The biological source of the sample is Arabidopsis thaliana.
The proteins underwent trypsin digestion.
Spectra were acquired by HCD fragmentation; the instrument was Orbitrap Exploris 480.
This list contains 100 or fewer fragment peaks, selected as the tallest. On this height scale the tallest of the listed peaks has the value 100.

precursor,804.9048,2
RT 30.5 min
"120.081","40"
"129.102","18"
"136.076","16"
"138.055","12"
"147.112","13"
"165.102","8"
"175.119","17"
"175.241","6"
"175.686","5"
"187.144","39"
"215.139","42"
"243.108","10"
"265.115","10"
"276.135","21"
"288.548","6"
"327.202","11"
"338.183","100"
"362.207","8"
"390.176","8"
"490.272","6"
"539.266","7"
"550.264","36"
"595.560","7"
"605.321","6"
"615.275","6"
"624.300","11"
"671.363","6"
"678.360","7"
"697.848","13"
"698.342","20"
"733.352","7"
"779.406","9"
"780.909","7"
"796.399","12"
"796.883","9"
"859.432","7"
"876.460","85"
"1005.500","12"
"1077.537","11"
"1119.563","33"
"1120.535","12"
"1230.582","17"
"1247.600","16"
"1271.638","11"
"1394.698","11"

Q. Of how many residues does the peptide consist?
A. The peptide has 13 residues.

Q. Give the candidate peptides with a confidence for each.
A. TLFQNEPTKPDYR
Match confidence: 99%

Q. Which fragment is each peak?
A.
120.081 imm(F)
136.076 imm(Y)
175.119 y(1)
187.144 a(2)
215.139 b(2)
243.108 internal QN
276.135 internal FQ
327.202 internal PTK
338.183 y(2)
362.207 b(3)
390.176 internal FQN
490.272 b(4)
550.264 y(4)
624.300 y(10)(2+)
678.360 y(5)
697.848 y(11)(2+)
733.352 b(6)
779.406 y(6)
796.399 precursor-NH3(2+)
859.432 y(7)-NH3
876.460 y(7)
1005.500 y(8)
1119.563 y(9)
1230.582 y(10)-NH3
1247.600 y(10)
1271.638 b(11)